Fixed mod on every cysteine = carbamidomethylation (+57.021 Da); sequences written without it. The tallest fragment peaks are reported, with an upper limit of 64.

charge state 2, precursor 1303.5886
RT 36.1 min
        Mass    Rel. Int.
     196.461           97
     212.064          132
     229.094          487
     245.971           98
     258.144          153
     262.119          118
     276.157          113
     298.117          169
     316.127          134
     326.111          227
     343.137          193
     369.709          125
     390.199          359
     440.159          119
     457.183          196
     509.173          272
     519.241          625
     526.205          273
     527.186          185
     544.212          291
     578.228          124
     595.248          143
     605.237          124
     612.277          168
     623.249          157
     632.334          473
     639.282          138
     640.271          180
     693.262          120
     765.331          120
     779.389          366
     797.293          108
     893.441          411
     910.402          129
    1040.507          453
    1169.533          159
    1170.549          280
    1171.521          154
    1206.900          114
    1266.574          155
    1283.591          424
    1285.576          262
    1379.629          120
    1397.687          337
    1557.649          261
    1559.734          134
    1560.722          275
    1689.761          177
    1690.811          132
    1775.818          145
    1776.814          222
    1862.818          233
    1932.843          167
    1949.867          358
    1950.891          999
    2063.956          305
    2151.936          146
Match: NNNNSISSSEYLNEFNFIENEK (confidence 0.99)
Modifications: none
Elemental formula: C111H164N30O43
Matched intensity: 60%
Cleavages seen: 17 of 21
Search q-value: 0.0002
Precursor neutral mass: 2605.163 Da
Order not fixed by the main ion series: S9-E10, Y11-L12, E21-K22
Ion assignments:
212.064 → b2-17
229.094 → b2
258.144 → y2-18
262.119 → internal-FN
276.157 → y2
298.117 → internal-NNS-18
316.127 → internal-NNS
326.111 → b3-17
343.137 → b3
390.199 → y3
440.159 → b4-17
457.183 → b4
519.241 → y4
526.205 → b5-18
527.186 → b5-17
544.212 → b5
632.334 → y5
639.282 → b6-18
640.271 → b6-17
779.389 → y6
893.441 → y7
1040.507 → y8
1169.533 → y9
1266.574 → y10-17
1283.591 → y10
1379.629 → y11-17
1559.734 → y12
1775.818 → y14
1776.814 → y14 13C
1862.818 → y15
1932.843 → y16-17
1949.867 → y16

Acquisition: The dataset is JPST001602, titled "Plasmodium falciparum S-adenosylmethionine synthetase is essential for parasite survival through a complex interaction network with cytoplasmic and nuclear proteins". Conditions of this sample: organism: Plasmodium falciparum; strain: NF54; extract: streptavidin pull-down of biotinylated proteins; method: nanoLC-MS/MS Orbitrap Exploris 480 DDA positive mode. For digestion, trypsin was used. Fragmentation type: HCD.